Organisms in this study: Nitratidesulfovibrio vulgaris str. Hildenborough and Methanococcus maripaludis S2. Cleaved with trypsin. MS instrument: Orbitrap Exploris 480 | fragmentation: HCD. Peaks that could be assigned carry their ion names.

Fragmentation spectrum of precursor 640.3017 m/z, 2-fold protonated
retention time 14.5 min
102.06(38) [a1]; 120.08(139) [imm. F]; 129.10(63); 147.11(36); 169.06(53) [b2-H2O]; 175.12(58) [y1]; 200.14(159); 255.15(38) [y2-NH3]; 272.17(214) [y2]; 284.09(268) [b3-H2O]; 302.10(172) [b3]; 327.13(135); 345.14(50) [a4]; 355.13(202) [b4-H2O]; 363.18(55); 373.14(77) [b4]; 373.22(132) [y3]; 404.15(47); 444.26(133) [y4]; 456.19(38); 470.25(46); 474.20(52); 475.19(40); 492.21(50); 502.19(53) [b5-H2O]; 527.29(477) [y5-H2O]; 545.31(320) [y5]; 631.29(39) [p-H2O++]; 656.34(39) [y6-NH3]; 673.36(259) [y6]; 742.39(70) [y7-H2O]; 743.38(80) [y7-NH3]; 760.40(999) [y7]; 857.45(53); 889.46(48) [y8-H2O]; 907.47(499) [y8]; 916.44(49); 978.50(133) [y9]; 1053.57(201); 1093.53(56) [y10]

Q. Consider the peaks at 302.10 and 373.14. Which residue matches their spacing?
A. Between the peaks lies a gap of 71.04, matching alanine (A), for which the residue mass is 71.04.

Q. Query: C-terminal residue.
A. Arginine, R.

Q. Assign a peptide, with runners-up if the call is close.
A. {"EGDAFSQTATPR": "99%"}

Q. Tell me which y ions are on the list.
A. y1, y2, y3, y4, y5, y6, y7, y8, y9 and y10.

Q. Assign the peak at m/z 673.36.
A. The peak at m/z 673.36 belongs to y6, i.e. the last 6 residues (QTATPR), charge 1+.

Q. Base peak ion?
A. It is y7 at m/z 760.40: the last 7 residues (SQTATPR), charge 1+.

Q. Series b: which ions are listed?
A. b3 and b4.